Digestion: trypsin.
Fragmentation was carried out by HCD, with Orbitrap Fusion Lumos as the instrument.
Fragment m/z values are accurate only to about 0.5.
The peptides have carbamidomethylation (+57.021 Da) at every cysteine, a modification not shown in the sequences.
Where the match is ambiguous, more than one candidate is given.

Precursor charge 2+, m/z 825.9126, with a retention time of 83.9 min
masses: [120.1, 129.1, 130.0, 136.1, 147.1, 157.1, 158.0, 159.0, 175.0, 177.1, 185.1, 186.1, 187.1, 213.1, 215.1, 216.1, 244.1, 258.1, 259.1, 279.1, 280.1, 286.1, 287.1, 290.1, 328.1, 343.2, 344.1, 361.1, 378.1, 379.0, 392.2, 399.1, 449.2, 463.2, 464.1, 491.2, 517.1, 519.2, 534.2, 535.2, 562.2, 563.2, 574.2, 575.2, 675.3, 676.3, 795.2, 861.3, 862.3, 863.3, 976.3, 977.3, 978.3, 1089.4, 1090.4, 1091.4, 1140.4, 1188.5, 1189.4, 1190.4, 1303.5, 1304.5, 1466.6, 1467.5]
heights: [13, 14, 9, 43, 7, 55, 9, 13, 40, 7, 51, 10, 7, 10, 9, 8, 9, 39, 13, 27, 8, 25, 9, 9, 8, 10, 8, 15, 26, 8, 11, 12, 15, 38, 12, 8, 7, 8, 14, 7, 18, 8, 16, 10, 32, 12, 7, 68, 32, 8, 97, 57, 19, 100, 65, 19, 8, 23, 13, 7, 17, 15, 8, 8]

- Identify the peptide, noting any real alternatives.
  AIYDVIDWTNVADR
Probability: 99%

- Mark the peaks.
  {"175.0": "y1", "290.1": "y2", "361.1": "y3", "574.2": "y5", "861.3": "y7", "976.3": "y8", "1089.4": "y9", "1188.5": "y10", "1303.5": "y11", "1466.6": "y12", "185.1": "b2", "463.2": "b4", "562.2": "b5", "343.2": "y3-18", "157.1": "a2", "534.2": "a5", "675.3": "y6 or b6", "136.1": "immonium Y", "159.0": "immonium W", "464.1": "b4+i", "563.2": "b5+i", "862.3": "y7+i", "977.3": "y8+i", "1090.4": "y9+i", "1189.4": "y10+i", "1304.5": "y11+i", "1467.5": "y12+i"}

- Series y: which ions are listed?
  y1, y2, y3, y5, y7, y8, y9, y10, y11 and y12.

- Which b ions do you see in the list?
  b2, b4 and b5.

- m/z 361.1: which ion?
  m/z 361.1, ion y3, the last 3 residues (ADR), charge 1+.